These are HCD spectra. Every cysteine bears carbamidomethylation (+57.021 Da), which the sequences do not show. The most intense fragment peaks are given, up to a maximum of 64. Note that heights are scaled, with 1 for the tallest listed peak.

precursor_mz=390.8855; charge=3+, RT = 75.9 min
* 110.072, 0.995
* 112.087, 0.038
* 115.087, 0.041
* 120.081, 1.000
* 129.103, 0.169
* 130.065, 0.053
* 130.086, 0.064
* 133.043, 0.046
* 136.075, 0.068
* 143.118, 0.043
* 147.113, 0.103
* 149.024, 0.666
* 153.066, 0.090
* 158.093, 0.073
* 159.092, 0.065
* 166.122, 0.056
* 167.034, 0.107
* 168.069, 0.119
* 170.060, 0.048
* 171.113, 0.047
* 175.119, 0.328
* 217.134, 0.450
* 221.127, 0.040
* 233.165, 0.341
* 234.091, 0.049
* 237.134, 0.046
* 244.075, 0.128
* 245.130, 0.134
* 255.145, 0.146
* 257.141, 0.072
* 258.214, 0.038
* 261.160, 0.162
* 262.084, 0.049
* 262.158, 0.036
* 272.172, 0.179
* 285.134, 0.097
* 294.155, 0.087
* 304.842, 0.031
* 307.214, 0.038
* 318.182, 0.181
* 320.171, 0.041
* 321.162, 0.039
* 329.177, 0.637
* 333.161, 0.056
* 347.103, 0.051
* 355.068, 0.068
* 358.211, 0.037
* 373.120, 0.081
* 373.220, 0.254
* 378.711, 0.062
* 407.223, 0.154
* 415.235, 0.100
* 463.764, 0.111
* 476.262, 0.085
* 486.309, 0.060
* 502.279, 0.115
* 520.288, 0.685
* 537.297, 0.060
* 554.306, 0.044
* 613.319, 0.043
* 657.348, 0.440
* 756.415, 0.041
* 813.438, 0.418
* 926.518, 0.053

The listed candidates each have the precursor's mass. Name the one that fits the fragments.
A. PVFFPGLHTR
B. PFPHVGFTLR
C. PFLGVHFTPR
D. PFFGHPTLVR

C, sequence PFLGVHFTPR.

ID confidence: 99%
Fragment assignments: 110.072: immonium H, 112.087: immonium R-NH3, 120.081: immonium F, 143.118: internal LG-CO, 158.093: y1-NH3, 171.113: internal LG, 175.119: y1, 217.134: a2, 233.165: internal FL-CO, 237.134: internal VH, 245.130: b2, 255.145: y2-NH3, 257.141: internal HF-CO, 261.160: internal FL, 272.172: y2, 285.134: internal HF, 294.155: internal GVH, 318.182: internal FLG, 320.171: y5-H2O^2, 329.177: y5^2, 358.211: b3, 373.220: y3, 378.711: y6^2, 407.223: y7^2, 415.235: b4, 463.764: y8^2, 502.279: y4-H2O, 520.288: y4, 537.297: y9^2, 657.348: y5, 756.415: y6, 813.438: y7, 926.518: y8